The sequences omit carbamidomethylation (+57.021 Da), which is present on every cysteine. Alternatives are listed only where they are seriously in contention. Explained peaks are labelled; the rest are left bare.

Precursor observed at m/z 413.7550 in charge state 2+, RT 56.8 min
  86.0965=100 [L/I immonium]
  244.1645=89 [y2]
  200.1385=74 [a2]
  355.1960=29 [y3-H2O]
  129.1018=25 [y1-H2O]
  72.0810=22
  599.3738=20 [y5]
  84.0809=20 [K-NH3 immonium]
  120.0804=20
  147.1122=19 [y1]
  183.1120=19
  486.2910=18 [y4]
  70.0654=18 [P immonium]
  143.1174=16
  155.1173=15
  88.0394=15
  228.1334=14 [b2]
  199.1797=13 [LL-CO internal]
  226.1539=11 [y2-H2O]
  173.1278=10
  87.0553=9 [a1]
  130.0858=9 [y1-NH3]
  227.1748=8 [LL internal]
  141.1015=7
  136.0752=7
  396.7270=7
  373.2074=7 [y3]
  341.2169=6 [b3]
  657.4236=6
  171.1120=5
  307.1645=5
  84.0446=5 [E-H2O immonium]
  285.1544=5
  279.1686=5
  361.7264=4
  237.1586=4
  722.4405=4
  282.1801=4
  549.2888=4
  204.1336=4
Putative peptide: NLLIEPK (high)
Modifications: none; Formula: C38H67N9O11; Cleavages seen: 5 of 6; Organism: Mytilus edulis

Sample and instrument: In terms of species, the sample is from Mytilus edulis. Sample conditions: material: digestive gland mitochondria; extract: phosphoprotein enrichment; treatment: hypoxia-reoxygenation (10 min anoxia, 15 min reoxygenation). Digestion protease: trypsin. The instrument used was Q Exactive.